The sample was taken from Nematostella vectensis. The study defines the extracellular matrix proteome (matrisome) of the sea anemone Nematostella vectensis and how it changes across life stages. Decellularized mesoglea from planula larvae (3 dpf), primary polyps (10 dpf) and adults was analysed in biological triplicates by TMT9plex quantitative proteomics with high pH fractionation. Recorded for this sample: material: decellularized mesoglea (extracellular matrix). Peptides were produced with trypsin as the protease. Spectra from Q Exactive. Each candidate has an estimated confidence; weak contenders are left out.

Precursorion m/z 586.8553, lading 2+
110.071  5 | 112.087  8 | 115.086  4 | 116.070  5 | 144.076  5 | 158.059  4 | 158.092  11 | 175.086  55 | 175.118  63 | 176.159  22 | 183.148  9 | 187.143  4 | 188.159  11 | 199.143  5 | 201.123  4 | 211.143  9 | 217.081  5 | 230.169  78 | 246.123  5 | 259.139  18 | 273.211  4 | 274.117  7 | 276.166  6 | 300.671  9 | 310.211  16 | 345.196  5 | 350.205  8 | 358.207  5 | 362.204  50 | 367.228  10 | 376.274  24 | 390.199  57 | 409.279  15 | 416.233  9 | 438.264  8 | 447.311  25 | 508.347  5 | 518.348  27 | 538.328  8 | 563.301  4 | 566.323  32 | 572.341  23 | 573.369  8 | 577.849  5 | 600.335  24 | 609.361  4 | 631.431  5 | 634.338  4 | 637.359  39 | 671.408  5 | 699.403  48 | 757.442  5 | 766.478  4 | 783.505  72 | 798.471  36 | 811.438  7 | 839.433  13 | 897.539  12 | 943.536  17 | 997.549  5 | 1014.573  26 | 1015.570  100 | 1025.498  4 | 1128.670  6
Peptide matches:
  [+229.1629]-C[+57.0215]PIVVVTR	confident, 99%
Modified residues: a TMT 6/10/11-plex tag on the N-terminus and carbamidomethylation on C1
Bonds covered: 6 of 7
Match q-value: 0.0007
Protein match: Pyruvate kinase (NEMVEDRAFT_v1g157664, A7RER9)
Position in protein: 443-450
Species: Nematostella vectensis
Observed mass: 1171.696 Da
Order not shown by the fragments: P2-I3
Annotation: 175.118 is y1; 276.166 is y2; 573.369 is y5; 783.505 is y7; 390.199 is b1; 600.335 is b3; 699.403 is b4; 798.471 is b5; 897.539 is b6; 158.092 is y1-NH3; 259.139 is y2-NH3; 358.207 is y3-NH3; 766.478 is y7-NH3; 362.204 is a1; 572.341 is a3; 671.408 is a4; 577.849 is prec-H2O++; 310.211 is internal PIV; 409.279 is internal PIVV; 508.347 is internal PIVVV; 112.087 is Imm-R-NH3; 230.169 is whole tag